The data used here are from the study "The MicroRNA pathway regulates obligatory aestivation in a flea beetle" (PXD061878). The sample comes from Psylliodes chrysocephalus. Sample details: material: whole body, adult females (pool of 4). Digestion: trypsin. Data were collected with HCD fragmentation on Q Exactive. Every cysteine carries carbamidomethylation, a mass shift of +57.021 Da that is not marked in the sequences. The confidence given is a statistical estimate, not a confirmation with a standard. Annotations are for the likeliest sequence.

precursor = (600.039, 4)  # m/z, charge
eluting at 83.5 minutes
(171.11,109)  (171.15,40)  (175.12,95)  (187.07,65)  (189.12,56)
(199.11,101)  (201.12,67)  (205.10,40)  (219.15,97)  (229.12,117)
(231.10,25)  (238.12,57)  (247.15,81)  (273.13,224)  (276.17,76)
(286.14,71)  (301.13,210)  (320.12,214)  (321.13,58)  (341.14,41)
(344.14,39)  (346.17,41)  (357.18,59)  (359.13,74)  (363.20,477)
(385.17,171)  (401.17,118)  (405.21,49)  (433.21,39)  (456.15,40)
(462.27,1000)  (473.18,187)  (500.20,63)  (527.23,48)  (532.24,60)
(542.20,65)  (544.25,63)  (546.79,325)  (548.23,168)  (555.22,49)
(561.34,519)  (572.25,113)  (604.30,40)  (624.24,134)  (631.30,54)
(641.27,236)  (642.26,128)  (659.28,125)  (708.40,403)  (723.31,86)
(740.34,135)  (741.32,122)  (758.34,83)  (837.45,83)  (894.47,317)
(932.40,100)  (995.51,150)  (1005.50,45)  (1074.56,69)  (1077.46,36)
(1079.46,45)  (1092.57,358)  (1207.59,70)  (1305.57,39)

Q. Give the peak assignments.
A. 175.12 y1 +R, 276.17 y2 +T, 363.20 y3 +S, 462.27 y4 +V, 561.34 y5 +V, 708.40 y6 +F, 837.45 y7 +E, 894.47 y8 +G, 995.51 y9 +T, 1092.57 y10 +P, 546.79 y10(2+), 1207.59 y11 +D, 604.30 y11(2+), 301.13 b2 +NW, 473.18 b4 +GD, 572.25 b5 +V, 659.28 b6 +S, 758.34 b7 +V, 1077.46 b10 +FGD, 1305.57 b12 +LD, 346.17 y3-17, 1074.56 y10-18, 456.15 b4-17, 555.22 b5-17, 641.27 b6-18, 740.34 b7-18, 741.32 b7-17, 273.13 a2, 544.25 a5, 171.11 internal PT-28, 187.07 internal GE, 199.11 internal PT, 201.12 internal DL-28, 205.10 internal FG, 219.15 internal VF-28, 229.12 internal DL, 247.15 internal VF, 286.14 internal GDL, 320.12 internal FGD, 344.14 internal DLD, 385.17 internal PTGE, 401.17 internal GDLD, 433.21 internal FGDL

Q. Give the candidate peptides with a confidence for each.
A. NWGDVSVFGDLDPTGEFVVSTR, 99%

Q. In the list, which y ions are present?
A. y1, y2, y3, y4, y5, y6, y7, y8, y9, y10 and y11.

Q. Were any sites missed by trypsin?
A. Missed sites: 0.